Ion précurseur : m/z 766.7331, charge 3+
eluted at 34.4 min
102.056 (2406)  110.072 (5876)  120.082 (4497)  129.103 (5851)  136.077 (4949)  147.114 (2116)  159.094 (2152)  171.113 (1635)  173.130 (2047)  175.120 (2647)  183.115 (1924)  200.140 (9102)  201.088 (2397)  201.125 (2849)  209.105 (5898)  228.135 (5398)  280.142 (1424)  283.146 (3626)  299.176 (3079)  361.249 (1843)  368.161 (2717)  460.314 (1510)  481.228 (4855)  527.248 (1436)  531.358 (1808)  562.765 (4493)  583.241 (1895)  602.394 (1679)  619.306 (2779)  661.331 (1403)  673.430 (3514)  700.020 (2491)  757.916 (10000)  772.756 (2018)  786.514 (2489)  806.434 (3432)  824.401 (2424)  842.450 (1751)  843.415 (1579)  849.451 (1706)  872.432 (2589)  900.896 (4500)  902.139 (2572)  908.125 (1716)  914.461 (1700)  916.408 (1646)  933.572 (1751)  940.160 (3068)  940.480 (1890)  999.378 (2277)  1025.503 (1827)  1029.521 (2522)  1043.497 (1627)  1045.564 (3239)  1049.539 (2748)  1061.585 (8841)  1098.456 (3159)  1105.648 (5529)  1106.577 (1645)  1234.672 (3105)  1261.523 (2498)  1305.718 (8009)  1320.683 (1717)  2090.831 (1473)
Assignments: y10 1061.585, b2 209.105, imm H 110.072, y1-18 129.103, imm Y 136.077, b10^2 481.228, imm F 120.082, b11^2 562.765, b12^2 619.306, b9 824.401, imm E 102.056, y1 147.114, b3 280.142
Putative peptide: AHASTEGVAHYIPAVAGFLMQK [90%]
Molecular formula: C104H160N28O29S
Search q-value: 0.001
Organism: Acididesulfobacillus acetoxydans
Observed mass: 2297.177 Da
Order not fixed by the main ion series: A1-H2, S4-A9, P13-Q21
Likely interfering peptide: QVAEGDFLAAAVTLK (2+, m/z 766.93): b2 228.135, b3 299.176, y3 361.249, y4 460.314, y5 531.358, y6 602.394, y7 673.430, y8 786.514, y12 1234.672, y13 1305.718

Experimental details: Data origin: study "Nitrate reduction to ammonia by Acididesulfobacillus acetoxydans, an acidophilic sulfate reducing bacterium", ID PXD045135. The sample analysed here came from Acididesulfobacillus acetoxydans. Recorded for this sample: strain: DSM 29876; material: cells; medium: anoxic basal medium with glycerol and yeast extract; time: mid-exponential phase; treatment: nitrate as electron acceptor (20 mM nitrate). The peptides result from digestion with trypsin. Fragmentation was carried out by HCD, with Orbitrap Exploris 480 as the instrument.